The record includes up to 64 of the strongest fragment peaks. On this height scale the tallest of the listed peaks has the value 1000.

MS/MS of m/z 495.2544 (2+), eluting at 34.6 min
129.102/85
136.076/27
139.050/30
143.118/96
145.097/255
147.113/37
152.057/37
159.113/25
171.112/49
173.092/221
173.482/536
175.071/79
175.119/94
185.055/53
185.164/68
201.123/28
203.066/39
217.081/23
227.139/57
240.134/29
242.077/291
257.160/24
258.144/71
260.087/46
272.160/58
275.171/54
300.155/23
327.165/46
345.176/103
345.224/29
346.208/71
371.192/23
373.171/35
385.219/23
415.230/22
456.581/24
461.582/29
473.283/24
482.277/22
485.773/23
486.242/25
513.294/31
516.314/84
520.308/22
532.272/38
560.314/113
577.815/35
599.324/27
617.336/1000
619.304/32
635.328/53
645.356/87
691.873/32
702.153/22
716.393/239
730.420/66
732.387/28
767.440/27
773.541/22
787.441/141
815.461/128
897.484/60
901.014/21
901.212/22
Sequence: DSGIGSQGIR (99%)
Mods: none; Molecular formula: C39H68N14O16; Matched intensity: 43%; Bonds covered: 7 of 9; Protein match: NADP-dependent glyceraldehyde-3-phosphate dehydrogenase (CHLRE_12g556600v5, A0A2K3D5S6); Location: 465-474; Organism: Chlamydomonas reinhardtii
Ions assigned: 617.336 y6, 242.077 b3-H2O, 787.441 y8, 560.314 y5, 345.176 a4, 175.119 y1, 175.071 a2, 258.144 internal SGI, 730.420 y7, 185.055 b2-H2O, 260.087 b3, 203.066 b2, 373.171 b4, 240.134 internal SGI-H2O, 345.224 y3, 599.324 y6-H2O, 473.283 y4, 385.219 y8-H2O^2+

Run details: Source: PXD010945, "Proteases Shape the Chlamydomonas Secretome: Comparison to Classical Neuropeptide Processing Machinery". Sample source (organism): Chlamydomonas reinhardtii. Sample details: material: soluble secretome of mating gametes; extract: SDS-PAGE gel slice, tryptic digest. The protease here was trypsin. Fragment spectra were generated by HCD and measured on Orbitrap Fusion.